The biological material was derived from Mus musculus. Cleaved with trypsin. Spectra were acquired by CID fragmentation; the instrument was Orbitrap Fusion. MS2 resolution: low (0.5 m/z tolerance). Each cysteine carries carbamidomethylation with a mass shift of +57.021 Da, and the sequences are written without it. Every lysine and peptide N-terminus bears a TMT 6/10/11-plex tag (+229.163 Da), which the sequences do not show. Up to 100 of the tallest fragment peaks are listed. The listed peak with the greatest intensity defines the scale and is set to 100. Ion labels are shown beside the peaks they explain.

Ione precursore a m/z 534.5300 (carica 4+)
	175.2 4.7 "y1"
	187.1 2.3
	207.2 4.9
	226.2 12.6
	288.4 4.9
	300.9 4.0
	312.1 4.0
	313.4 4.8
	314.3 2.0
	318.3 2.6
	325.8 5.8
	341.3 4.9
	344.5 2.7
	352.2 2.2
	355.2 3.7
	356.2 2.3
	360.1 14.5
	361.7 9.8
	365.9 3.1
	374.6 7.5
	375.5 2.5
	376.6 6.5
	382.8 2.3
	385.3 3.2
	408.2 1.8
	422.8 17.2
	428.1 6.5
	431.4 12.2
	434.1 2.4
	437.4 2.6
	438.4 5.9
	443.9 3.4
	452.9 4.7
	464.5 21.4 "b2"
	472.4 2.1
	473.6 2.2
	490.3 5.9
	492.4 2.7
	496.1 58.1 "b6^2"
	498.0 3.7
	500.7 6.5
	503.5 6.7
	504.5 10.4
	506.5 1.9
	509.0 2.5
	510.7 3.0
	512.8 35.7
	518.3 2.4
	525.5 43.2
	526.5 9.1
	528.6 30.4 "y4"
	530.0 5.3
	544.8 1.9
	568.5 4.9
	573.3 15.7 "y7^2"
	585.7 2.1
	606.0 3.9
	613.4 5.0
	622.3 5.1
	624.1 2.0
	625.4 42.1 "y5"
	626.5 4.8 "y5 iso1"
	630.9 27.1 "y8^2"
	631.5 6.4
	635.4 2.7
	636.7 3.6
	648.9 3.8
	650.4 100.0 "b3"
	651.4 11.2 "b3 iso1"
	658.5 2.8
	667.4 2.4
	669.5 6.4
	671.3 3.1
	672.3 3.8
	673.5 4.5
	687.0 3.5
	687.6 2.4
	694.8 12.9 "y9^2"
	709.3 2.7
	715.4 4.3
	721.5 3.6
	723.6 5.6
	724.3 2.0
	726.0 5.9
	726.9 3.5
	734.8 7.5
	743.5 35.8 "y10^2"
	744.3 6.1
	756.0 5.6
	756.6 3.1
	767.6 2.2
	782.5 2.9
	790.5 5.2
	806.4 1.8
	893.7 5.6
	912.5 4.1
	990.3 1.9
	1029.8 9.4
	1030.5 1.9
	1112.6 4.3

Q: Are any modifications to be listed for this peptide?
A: No modifications to list.

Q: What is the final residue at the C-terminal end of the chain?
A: R = arginine.

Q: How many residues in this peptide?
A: A total of 13 residues.

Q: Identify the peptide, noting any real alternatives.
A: SFWPQDYKPDTHR 99%

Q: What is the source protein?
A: Sarcalumenin (Srl, Q7TQ48), residues 291 to 303.